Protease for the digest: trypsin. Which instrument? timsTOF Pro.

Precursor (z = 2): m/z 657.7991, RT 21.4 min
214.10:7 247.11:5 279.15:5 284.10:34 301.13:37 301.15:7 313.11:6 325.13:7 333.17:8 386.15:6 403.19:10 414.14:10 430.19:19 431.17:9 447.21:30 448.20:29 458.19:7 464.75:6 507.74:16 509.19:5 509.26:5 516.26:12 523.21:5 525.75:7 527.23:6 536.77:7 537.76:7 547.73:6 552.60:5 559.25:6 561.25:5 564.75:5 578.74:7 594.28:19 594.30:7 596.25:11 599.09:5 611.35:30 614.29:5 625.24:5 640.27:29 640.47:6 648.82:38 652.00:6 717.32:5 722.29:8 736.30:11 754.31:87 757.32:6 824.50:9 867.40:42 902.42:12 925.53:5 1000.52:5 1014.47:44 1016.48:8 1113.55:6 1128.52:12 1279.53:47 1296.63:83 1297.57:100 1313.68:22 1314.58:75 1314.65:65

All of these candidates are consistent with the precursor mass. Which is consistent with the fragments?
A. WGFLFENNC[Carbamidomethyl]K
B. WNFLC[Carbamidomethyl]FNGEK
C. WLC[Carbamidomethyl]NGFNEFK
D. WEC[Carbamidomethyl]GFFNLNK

Candidate B.

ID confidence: high, 99%
Marked peaks:
* 333.17 = y3 +GEK
* 447.21 = y4 +N
* 594.28 = y5 +F
* 754.31 = y6 +C[Carbamidomethyl]
* 867.40 = y7 +L
* 1014.47 = y8 +F
* 507.74 = y8++
* 1128.52 = y9 +N
* 301.13 = b2 +WN
* 448.20 = b3 +F
* 736.30 = y6-H2O
* 284.10 = b2-NH3
* 430.19 = b3-H2O
* 431.17 = b3-NH3
* 1314.58 = precursor